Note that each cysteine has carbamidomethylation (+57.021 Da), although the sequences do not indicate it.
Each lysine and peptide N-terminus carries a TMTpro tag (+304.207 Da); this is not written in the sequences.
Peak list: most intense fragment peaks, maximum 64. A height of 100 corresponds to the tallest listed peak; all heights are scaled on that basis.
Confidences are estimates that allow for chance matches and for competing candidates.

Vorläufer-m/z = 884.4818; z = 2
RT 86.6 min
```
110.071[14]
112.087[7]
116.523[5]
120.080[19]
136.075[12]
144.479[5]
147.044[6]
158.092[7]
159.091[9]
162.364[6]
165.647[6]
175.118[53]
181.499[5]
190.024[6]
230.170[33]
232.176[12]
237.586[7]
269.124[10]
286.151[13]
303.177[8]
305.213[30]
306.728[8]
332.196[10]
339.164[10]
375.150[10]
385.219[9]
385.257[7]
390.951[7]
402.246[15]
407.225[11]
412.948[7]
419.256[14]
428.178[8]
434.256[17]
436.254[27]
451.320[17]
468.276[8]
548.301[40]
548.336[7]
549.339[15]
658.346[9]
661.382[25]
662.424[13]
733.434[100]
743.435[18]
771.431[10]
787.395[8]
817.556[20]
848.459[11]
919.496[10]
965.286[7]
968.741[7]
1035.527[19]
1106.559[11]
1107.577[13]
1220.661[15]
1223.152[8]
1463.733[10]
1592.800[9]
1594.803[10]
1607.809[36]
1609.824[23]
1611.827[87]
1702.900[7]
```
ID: NEISTADAIFVQR
Confidence: 99%
Runners-up: none close
Modified residues: only the fixed ones | Elemental formula: C71[13C]7H127N19[15N]2O25 | Theoretical neutral mass: 1766.9488 Da | Precursor error: +0.2 ppm | Explained intensity: 44% | Bonds covered: 10 of 12 | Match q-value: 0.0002 | Source protein: Plasminogen activator inhibitor 1 (Serpine1, P22777) | Observed mass: 1766.949 Da | Order not fixed by the main ion series: S4-T5, I9-F10
Peak identities: y1 = 175.118, y2 = 303.177, y3 = 402.246, y6 = 733.434, y7 = 848.459, y8 = 919.496, y10 = 1107.577, y11 = 1220.661, b1 = 419.256, b2 = 548.301, b3 = 661.382, b7 = 1035.527, b8 = 1106.559, y1-NH3 = 158.092, y2-NH3 = 286.151, y3-NH3 = 385.219, int. AIF = 332.196, int. STAD = 375.150, imm(R-NH3) = 112.087, imm(F) = 120.080, cleaved tag = 305.213

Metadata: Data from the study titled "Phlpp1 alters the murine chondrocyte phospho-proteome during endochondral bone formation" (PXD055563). Species: Mus musculus. Recorded for this sample: material: chondrocytes; extract: total protein (unenriched); fraction: 10. Proteins were proteolysed with trypsin. Data were collected on Orbitrap Fusion Lumos.